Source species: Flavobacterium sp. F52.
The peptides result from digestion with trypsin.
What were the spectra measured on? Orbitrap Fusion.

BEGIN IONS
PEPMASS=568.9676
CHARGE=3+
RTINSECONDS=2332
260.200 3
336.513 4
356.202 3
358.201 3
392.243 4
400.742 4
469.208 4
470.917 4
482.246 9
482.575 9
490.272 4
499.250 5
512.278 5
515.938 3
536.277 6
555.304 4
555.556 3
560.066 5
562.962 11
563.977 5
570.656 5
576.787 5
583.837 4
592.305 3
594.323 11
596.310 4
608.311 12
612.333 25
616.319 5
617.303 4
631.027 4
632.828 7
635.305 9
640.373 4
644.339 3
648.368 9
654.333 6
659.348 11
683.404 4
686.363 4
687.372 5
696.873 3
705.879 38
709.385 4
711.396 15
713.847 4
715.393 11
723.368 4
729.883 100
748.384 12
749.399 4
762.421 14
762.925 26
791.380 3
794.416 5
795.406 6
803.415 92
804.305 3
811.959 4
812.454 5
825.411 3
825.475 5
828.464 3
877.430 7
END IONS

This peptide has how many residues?
Residues: 14.

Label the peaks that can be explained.
260.200 y2+ +LK | 635.305 y5+ +EDM | 748.384 y6+ +L | 877.430 y7+ +E | 608.311 y10++ +PQI | 686.363 y11++ +R | 729.883 y12++ +S | 803.415 y13++ +F | 490.272 b4+ | 715.393 b6+ +PQ | 358.201 b6++ | 828.464 b7+ +I | 723.368 b12++ | 617.303 y5-H2O+ | 794.416 y13-H2O++ | 562.962 precursor-H2O+++

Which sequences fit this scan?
{"VFSRPQIELEDMLK": "99%"}

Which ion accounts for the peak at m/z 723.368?
m/z 723.368 is labelled b12++, which refers to the first 12 residues (VFSRPQIELEDM), charge 2+.